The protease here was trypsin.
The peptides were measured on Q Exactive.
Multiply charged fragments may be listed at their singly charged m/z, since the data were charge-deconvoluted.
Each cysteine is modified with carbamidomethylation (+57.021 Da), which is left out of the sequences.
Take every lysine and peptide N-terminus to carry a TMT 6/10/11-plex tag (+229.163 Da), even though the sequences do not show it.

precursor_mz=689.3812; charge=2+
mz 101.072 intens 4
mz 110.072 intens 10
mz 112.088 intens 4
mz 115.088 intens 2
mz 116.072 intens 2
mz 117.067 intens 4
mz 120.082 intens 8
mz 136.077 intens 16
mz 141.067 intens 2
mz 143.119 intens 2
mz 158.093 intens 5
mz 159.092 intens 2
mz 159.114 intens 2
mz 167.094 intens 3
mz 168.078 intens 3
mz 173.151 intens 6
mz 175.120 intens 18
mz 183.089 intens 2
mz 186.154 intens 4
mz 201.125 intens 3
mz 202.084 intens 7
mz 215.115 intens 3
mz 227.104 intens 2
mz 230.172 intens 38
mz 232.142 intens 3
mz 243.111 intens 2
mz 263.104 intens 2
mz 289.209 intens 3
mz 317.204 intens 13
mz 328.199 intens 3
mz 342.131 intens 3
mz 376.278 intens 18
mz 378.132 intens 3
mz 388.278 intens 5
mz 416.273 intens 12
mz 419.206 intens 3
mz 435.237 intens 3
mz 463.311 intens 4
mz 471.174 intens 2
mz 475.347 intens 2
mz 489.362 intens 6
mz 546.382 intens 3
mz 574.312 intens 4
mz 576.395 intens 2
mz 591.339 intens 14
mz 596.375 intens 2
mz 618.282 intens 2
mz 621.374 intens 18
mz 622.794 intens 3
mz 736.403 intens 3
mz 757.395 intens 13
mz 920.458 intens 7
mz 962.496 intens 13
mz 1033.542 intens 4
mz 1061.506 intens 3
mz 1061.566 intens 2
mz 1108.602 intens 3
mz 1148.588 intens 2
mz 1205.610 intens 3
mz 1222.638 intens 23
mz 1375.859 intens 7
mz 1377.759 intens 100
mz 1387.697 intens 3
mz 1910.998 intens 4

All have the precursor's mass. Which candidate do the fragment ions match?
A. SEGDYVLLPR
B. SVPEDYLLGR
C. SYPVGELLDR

B; SVPEDYLLGR. Matches among the b and y ions: 4 for A, 11 for B and 3 for C.

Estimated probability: 99%
Ions assigned:
* 112.09 = imm R-NH3
* 136.08 = imm Y
* 158.09 = y1-NH3
* 175.12 = y1
* 215.12 = y2-NH3
* 230.17 = whole tag
* 232.14 = y2
* 289.21 = a1
* 317.20 = b1
* 328.20 = y3-NH3
* 342.13 = int. PED
* 388.28 = a2
* 416.27 = b2
* 618.28 = int. PEDYL
* 621.37 = y5
* 736.40 = y6
* 757.40 = b5
* 920.46 = b6
* 962.50 = y8
* 1033.54 = b7
* 1061.57 = y9
* 1377.76 = parent